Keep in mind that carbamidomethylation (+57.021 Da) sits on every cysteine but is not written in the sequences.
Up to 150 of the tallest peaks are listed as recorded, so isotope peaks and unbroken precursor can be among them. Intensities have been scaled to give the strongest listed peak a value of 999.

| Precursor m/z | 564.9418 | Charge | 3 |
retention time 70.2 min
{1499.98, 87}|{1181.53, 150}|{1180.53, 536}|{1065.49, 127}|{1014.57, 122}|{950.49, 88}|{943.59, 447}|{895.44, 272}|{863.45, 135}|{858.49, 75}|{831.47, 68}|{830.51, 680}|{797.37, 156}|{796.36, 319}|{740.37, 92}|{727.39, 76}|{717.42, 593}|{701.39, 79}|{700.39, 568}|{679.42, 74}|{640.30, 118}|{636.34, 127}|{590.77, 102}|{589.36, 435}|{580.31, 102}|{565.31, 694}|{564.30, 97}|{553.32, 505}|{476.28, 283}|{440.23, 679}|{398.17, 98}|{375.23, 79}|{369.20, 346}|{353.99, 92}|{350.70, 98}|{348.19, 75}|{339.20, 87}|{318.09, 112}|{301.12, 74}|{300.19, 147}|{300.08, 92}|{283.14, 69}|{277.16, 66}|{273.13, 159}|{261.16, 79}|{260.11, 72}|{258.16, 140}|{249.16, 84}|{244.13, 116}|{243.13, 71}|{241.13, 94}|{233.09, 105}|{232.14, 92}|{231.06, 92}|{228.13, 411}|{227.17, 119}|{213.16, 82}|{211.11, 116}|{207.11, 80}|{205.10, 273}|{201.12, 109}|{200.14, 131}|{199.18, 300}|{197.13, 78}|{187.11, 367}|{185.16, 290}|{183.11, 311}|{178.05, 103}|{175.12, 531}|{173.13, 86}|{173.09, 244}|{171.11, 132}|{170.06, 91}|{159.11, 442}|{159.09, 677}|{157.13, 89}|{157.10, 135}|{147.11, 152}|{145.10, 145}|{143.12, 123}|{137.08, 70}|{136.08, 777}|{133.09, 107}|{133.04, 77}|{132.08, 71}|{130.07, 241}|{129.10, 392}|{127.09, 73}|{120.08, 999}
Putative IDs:
  LNWVDDSYFIAHGR, secure, 99%
Elemental formula: C78H109N21O22; Cleavages seen: 12 of 13; Measured neutral mass: 1691.804 Da; Stretches of unproven order: L1-N2
Fragment matches: [(175.12, "y1 +R"), (232.14, "y2 +G"), (369.20, "y3 +H"), (440.23, "y4 +A"), (553.32, "y5 +I"), (277.16, "y5^2"), (700.39, "y6 +F"), (350.70, "y6^2"), (863.45, "y7 +Y"), (950.49, "y8 +S"), (1065.49, "y9 +D"), (1180.53, "y10 +D"), (590.77, "y10^2"), (640.30, "y11^2 +V"), (228.13, "b2 +LN"), (211.11, "b2-NH3"), (200.14, "a2"), (231.06, "int DD"), (261.16, "int FI"), (300.08, "int DDS-H2O"), (318.09, "int DDS"), (398.17, "int SYF"), (120.08, "F immonium"), (136.08, "Y immonium"), (159.09, "W immonium"), (137.08, "Y immonium M+1"), (701.39, "y6 M+1"), (1181.53, "y10 M+1")]

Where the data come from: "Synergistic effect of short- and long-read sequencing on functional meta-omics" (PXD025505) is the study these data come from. Sample conditions: organism: human gut metagenome; material: feces; clinical group: healthy; extract: protein fraction from sequential DNA/RNA/protein extraction, in-gel tryptic digest. The peptides result from digestion with trypsin. Recorded on Q Exactive HF.